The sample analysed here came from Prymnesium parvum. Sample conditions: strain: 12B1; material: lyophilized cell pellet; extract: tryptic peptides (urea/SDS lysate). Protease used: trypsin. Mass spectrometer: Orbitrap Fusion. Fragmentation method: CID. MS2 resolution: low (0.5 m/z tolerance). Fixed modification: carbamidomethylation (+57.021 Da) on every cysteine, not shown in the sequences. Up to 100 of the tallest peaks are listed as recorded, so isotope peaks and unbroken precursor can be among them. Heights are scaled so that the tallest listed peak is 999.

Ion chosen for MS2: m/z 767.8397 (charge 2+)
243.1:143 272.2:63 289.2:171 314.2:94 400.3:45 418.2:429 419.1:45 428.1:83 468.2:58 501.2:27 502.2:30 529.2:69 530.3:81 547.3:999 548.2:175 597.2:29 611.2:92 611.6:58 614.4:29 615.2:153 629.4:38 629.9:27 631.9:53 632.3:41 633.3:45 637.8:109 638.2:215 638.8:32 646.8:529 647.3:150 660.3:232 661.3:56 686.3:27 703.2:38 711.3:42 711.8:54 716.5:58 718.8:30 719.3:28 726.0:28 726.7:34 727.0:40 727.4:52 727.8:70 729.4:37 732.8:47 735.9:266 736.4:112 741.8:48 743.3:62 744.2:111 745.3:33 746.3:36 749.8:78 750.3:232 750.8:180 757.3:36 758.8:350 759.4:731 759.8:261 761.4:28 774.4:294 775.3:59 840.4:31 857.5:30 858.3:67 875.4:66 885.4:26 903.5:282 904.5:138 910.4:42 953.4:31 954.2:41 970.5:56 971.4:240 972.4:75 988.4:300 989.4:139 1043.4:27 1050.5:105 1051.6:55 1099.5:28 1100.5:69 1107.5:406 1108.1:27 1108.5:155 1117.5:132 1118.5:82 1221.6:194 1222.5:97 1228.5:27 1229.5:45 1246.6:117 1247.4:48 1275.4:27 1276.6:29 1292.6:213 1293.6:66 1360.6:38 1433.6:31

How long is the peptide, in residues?
13 amino acid residues.

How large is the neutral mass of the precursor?
1533.665 Da, the result of (m/z minus 1.00728) times 2.

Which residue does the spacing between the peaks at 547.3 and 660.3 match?
The distance between the peaks is 113.0, which fits the residue mass of leucine or isoleucine (L/I), 113.1.

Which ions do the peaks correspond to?
y2 at 289.2, y3 at 418.2, y4 at 547.3, y5 at 660.3, y6 at 774.4, y7 at 903.5, y8 at 1050.5, y9 at 1107.5, y10 at 1221.6, y10^2 at 611.2, y11 at 1292.6, y11^2 at 646.8, y12^2 at 711.3, b2 at 243.1, b3 at 314.2, b4 at 428.1, b6 at 632.3, b7 at 761.4, b8 at 875.4, b9 at 988.4, b10 at 1117.5, b11 at 1246.6, b12 at 1360.6, y2-NH3 at 272.2, y4-H2O at 529.2, y6-NH3 at 757.3, y7-H2O at 885.4, y11-H2O^2 at 637.8, b5-NH3 at 468.2, b6-NH3 at 615.2, b7-H2O at 743.3, b8-NH3 at 858.3, b9-H2O at 970.5, b9-NH3 at 971.4, b10-H2O at 1099.5, b10-NH3 at 1100.5, b11-H2O at 1228.5, b11-NH3 at 1229.5, prec-H2O^2 at 758.8, y3 iso1 at 419.1, y4 iso1 at 548.2, y5 iso1 at 661.3, y6 iso1 at 775.3, y7 iso1 at 904.5, b9-NH3 iso1 at 972.4, b9 iso1 at 989.4, y8 iso1 at 1051.6, b10 iso1 at 1118.5, y10 iso1 at 1222.5, b11 iso1 at 1247.4, y11 iso1 at 1293.6

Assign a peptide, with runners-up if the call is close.
#1 LEANGM(+15.99)ENIEENR (99%)

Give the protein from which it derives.
Fructose-bisphosphate aldolase (AB1Y20_009812, A0AB34K5M0), residues 75 to 87.

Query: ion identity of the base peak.
Assignment for m/z 547.3: y4, i.e. the last 4 residues (EENR), charge 1+.

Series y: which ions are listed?
y2, y3, y4, y5, y6, y7, y8, y9, y10, y11 and y12.

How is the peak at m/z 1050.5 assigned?
m/z 1050.5 is y8: the last 8 residues (MENIEENR), charge 1+.